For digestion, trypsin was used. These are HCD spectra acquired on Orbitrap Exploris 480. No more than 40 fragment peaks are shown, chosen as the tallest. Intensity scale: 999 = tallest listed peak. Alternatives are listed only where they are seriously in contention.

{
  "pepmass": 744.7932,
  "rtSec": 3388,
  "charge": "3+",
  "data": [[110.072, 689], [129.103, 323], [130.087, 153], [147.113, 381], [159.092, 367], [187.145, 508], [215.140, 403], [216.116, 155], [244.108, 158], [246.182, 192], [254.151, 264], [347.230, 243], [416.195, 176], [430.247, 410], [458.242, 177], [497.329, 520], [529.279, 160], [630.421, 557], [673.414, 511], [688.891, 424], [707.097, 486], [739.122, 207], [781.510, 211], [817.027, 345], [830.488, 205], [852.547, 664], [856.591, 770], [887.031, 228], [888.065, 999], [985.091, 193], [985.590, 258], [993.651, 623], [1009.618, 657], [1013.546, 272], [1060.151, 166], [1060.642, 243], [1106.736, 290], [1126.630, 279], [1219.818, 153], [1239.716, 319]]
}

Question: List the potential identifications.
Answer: LTGWAAAKDVILHLLGLLTVK
P(correct): 99%

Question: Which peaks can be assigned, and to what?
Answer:
  110.072 imm H
  129.103 y1-H2O
  130.087 y1-NH3
  147.113 y1
  159.092 imm W
  187.145 a2
  215.140 b2
  216.116 internal-GW-CO
  244.108 internal-GW
  246.182 y2
  254.151 b3-H2O
  347.230 y3
  416.195 internal-TGWA
  430.247 a4
  458.242 b4
  497.329 y9++
  529.279 b5
  630.421 y6
  673.414 y19+++
  688.891 b13++
  707.097 y20+++
  739.122 prec-NH3+++
  781.510 y14++
  817.027 y15++
  830.488 b16++
  852.547 y16++
  856.591 y8
  887.031 b17++
  888.065 y17++
  985.091 b19-H2O++
  985.590 b19-NH3++
  993.651 y9
  1009.618 y19++
  1013.546 b10
  1106.736 y10
  1126.630 b11
  1219.818 y11
  1239.716 b12